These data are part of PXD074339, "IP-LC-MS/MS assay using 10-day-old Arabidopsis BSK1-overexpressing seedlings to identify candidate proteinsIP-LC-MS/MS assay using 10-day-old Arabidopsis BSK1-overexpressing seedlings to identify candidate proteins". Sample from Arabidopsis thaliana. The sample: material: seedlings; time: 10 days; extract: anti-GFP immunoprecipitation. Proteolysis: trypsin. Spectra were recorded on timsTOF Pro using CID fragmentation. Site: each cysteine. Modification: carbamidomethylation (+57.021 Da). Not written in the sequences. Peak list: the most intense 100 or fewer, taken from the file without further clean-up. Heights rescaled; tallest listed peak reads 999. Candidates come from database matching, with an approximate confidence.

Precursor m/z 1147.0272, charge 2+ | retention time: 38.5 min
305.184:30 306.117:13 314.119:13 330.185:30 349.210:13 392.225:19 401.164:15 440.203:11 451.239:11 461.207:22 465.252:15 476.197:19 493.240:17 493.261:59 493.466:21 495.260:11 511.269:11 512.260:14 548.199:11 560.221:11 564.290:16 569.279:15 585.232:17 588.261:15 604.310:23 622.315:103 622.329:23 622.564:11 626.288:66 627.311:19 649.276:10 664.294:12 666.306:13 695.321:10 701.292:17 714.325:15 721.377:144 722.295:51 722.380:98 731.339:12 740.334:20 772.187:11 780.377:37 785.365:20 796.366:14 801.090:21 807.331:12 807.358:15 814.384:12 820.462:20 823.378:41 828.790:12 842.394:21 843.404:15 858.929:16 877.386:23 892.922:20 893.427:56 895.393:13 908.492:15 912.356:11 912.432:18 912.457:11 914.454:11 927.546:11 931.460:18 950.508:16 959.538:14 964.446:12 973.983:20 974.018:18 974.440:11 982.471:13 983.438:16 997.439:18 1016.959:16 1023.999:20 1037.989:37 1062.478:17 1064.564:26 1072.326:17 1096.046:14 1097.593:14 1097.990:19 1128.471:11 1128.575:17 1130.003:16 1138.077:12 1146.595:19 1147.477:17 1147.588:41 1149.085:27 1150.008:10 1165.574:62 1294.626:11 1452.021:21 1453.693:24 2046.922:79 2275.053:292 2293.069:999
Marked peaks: 305.184 = y3 | 392.225 = y4 | 493.261 = y5 | 622.315 = y6 | 721.377 = y7 | 820.462 = y8 | 1165.574 = y11 | 1294.626 = y12 | 2046.922 = y19 | 511.269 = b4 | 626.288 = b5 | 740.334 = b6 | 912.432 = b8 | 1128.471 = b10 | 604.310 = y6-H2O | 931.460 = y9-H2O | 964.446 = y18-H2O^2 | 330.185 = b3-H2O | 493.240 = b4-H2O | 823.378 = b7-H2O | 895.393 = b8-NH3 | 2293.069 = p | 722.380 = y7 isotope
Potential peptides:
1) VFTYDNTASETDEVVETSTGK: 90%
Molecular formula: C97H149N23O41
Mass error: +5.1 ppm
Species: Arabidopsis thaliana
Neutral mass: 2292.040 Da